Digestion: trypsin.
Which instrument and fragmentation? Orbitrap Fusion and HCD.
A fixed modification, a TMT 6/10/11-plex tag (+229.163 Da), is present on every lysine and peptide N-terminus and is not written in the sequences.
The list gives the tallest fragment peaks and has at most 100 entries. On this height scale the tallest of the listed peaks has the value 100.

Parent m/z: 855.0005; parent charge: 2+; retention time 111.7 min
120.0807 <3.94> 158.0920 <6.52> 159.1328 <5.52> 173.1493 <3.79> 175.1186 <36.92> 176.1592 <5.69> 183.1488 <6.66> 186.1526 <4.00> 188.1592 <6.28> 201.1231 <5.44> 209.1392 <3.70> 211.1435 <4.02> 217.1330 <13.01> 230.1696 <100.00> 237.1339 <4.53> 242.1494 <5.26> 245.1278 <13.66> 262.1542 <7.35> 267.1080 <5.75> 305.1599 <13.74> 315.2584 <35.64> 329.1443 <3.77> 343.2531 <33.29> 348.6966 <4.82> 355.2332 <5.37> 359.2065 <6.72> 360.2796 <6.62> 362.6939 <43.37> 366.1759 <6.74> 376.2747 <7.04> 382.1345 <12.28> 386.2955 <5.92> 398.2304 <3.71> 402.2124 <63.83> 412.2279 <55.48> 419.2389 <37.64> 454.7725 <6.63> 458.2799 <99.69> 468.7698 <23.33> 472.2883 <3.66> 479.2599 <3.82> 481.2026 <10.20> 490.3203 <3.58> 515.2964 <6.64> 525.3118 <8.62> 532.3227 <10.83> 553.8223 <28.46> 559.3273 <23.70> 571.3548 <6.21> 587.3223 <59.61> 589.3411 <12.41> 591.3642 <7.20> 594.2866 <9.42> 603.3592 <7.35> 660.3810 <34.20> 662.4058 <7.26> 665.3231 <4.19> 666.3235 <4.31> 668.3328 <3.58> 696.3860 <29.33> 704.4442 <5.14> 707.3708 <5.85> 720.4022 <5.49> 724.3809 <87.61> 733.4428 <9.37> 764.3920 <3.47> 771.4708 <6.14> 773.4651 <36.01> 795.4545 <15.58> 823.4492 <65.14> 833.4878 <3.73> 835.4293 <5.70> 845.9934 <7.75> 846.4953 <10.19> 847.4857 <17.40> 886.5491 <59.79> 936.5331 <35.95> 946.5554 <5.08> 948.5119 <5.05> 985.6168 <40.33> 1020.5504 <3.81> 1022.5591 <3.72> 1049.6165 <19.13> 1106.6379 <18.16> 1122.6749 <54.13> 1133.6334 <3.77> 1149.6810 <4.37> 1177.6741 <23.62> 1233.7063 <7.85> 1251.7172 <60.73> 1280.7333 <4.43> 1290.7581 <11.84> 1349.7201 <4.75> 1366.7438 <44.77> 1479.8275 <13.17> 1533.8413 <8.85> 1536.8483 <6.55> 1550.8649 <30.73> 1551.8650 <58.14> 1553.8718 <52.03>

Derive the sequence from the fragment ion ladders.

The precursor's neutral mass is 1707.986 Da, given m/z 855.0005 and charge 2+.

Starting from water plus a proton (19.018), the y series reads from the C-terminus:
y1 175.1186: +156.1008 = R
y3 419.2389: +244.1203 = a mass that would fit F + P, or L/I + M
y4 532.3227: +113.0838 = L/I
y5 603.3592: +71.0365 = A
y6 660.3810: +57.0218 = G
y7 773.4651: +113.0841 = L/I
y8 886.5491: +113.0840 = L/I
y9 985.6168: +99.0677 = V
y10 1122.6749: +137.0581 = H
y11 1251.7172: +129.0423 = E
y12 1366.7438: +115.0266 = D
Gap from the last y ion to MH+: 342.25 = L/I with the terminal +229.16

b ladder as read from the N-terminus, with a proton (1.007) as the base:
b1 343.2531: +342.2458 = L/I with the terminal +229.16
b2 458.2799: +115.0268 = D
b3 587.3223: +129.0424 = E
b4 724.3809: +137.0586 = H
b5 823.4492: +99.0683 = V
b6 936.5331: +113.0839 = L/I
b7 1049.6165: +113.0834 = L/I
b8 1106.6379: +57.0214 = G
b9 1177.6741: +71.0362 = A
b10 1290.7581: +113.0840 = L/I
What remains between the final b ion and the whole peptide (MH+, less water)? 400.23 = an unread stretch

These steps get as far as LDEHVLLGAL<244.1203>R, leaving the gaps open. I and L are not distinguished.

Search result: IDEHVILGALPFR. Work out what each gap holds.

Gap 244.1203 -> PF (244.121)
Total: 1707.987 Da calculated, 1707.986 Da from the precursor.

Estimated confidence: 0.99
Labelled peaks:
230.17 → whole tag
458.28 → b2
724.38 → b4
823.45 → b5
402.21 → y3-17
1251.72 → y11
886.55 → y8
587.32 → b3
1122.67 → y10
1366.74 → y12
985.62 → y9
419.24 → y3
175.12 → y1
773.47 → y7
936.53 → b6
315.26 → a1
660.38 → y6
343.25 → b1
696.39 → a4
553.82 → b8^2
559.33 → a3
1177.67 → b9
468.77 → b6^2
1049.62 → b7
1106.64 → b8
795.45 → a5
305.16 → y2-17
245.13 → int. PF
217.13 → int. PF-28
589.34 → b9^2
382.13 → int. DEH
1290.76 → b10
532.32 → y4
481.20 → int. DEHV
846.50 → parent-18^2+i
525.31 → b7^2
1233.71 → y11-18
845.99 → parent-18^2
603.36 → y5
366.18 → int. EHV
183.15 → int. LP-28
515.30 → y4-17
158.09 → y1-17
267.11 → int. EH
355.23 → int. ILGA
242.15 → int. LGA
1349.72 → y12-17
237.13 → int. HV
1149.68 → a9
211.14 → int. LP
120.08 → F immonium
479.26 → int. EHVI
209.14 → int. HV-28